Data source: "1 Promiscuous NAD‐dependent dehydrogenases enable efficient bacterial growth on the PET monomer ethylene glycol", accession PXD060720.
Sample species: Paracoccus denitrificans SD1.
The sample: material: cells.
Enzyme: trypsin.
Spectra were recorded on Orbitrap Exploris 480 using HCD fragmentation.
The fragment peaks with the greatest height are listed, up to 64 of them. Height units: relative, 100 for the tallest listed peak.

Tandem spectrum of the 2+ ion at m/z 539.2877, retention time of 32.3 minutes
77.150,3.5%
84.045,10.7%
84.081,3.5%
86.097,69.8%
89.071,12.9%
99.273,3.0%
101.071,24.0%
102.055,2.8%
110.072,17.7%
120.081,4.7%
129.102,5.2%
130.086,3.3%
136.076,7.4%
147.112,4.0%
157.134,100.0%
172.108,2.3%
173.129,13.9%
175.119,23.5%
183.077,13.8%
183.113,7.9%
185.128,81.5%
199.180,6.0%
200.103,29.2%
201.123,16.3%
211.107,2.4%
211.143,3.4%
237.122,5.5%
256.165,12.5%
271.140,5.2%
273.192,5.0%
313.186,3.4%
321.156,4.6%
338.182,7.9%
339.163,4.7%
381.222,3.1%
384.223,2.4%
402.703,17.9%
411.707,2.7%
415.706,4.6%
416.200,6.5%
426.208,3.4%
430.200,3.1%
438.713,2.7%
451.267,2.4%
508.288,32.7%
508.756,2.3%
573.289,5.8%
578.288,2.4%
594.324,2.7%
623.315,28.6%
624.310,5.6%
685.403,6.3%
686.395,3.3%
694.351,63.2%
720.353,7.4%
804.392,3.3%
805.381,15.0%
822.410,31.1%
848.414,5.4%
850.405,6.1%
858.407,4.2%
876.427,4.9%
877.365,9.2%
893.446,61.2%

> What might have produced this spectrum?
ALAQADGLYR
Estimated confidence: high, 99%
Alternative assignments: none in contention

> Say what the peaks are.
a2 = 157.134 | b2 = 185.128 | immonium L/I = 86.097 | y6 = 694.351 | y8 = 893.446 | y4 = 508.288 | y7 = 822.410 | AQ internal = 200.103 | y5 = 623.315 | immonium Q = 101.071 | y1 = 175.119 | y7-18^2 = 402.703 | y7-17 = 805.381 | b3 = 256.165 | immonium Q-17 = 84.045 | y2 = 338.182 | immonium Y = 136.076 | AQA internal = 271.140 | y8-17 = 876.427 | y6-17^2 = 339.163 | y2-17 = 321.156 | LAQ internal = 313.186 | y7-18 = 804.392 | y7^2 = 411.707 | y8-17^2 = 438.713 | b4 = 384.223 | y3 = 451.267 | AQ-28 internal = 172.108

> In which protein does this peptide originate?
ABC-type transport auxiliary lipoprotein component domain-containing protein (Pden_2691, A1B5I4), residues 123 to 132.

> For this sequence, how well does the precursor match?
The expected m/z is 539.2880, making the error -0.6 ppm.

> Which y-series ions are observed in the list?
y1, y2, y3, y4, y5, y6, y7 and y8.